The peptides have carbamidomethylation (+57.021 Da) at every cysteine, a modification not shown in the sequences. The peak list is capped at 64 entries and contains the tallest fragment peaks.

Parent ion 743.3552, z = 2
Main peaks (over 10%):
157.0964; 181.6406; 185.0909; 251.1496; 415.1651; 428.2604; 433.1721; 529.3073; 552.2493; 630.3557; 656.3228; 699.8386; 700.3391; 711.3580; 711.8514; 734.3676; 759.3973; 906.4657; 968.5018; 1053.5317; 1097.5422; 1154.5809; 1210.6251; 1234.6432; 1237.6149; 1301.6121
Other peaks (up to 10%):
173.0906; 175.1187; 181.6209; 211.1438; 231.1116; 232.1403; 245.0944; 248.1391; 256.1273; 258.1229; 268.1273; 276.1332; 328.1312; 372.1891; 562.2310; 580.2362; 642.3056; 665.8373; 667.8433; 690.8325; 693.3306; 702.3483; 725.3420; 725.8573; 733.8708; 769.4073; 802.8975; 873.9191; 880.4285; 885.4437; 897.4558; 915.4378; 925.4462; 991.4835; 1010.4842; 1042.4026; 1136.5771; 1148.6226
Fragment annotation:
y(1)	175.1187
y(2)	232.1403
y(4)	428.2604
y(5)	529.3073
y(6)	630.3557
y(7)	759.3973
y(8)	906.4657
y(9)	1053.5317
y(10)	1154.5809
y(11)	1301.6121
y(12)^2	699.8386
b(2)	185.0909
b(4)	433.1721
b(5)	580.2362
y(10)-H2O	1136.5771
y(11)-CH4SO	1237.6149
y(11)-H2O^2	642.3056
y(12)-CH4SO^2	667.8433
y(12)-H2O^2	690.8325
b(3)-CH4SO	268.1273
b(4)-H2O	415.1651
b(5)-H2O	562.2310
a(2)	157.0964
a(5)	552.2493
precursor-CH4SO^2	711.3580
PM(+15.99) internal	245.0944
y(12)^2 isotope	700.3391
First choice: SPM(+15.99)TFFETTPVGR
Confidence: confident
Modified residues: oxidation on M3; Molecular formula: C66H100N16O21S; Calculated monoisotopic mass: 1484.6970 Da; Mass error: -0.8 ppm; Share of listed intensity explained: 63%; Cleavages seen: 11 of 12; Source protein: Bile pigment transporter 1 (BPT1, P14772); Order not fixed by the main ion series: P10-V11
Further peaks fit a co-eluting peptide: QFIEAQLATYSSK/2 at m/z 743.38, with b(2) 276.1332, y(6) 656.3228, y(7) 769.4073, y(9) 968.5018, y(10) 1097.5422, y(11) 1210.6251

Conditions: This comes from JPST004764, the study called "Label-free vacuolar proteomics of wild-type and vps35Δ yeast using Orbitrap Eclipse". Sample: Saccharomyces cerevisiae. Sample conditions: strain: BY4741; material: isolated vacuoles; genotype: vps35 deletion; time: stationary phase. Proteolytic enzyme: trypsin. Fragment spectra were generated by HCD and measured on Orbitrap Eclipse.